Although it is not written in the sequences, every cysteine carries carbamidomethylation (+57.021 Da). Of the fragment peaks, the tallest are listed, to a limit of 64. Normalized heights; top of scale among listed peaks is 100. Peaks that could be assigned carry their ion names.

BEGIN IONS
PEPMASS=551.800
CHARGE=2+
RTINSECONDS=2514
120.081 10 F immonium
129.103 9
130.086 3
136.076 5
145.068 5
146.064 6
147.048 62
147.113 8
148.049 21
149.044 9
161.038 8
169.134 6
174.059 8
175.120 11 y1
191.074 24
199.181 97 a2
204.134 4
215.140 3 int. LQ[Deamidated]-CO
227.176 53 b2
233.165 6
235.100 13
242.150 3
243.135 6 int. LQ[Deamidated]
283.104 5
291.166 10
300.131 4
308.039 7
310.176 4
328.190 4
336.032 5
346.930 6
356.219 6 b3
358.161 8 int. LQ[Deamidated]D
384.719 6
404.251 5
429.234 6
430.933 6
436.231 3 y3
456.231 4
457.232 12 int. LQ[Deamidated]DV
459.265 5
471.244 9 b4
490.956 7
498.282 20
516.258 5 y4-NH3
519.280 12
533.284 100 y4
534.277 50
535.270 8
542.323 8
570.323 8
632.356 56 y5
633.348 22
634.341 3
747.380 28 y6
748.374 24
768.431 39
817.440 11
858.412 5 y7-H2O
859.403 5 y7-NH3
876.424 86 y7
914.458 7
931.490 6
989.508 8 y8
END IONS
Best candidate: ILQ[Deamidated]DVPFNR
Match confidence: 0.99
Competing matches: none found
Molecular formula: C50H79N13O15
Theoretical neutral mass: 1101.5819 Da
Share of listed intensity explained: 50%
Bond coverage: 7 of 8
Source protein: Protein zyg-11 homolog B (ZYG11B, Q9C0D3)
Protein positions: 437-445
Neutral mass: 1101.585 Da

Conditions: Sample: Homo sapiens. Proteins were cut into peptides with trypsin. Tandem mass spectra were obtained by HCD.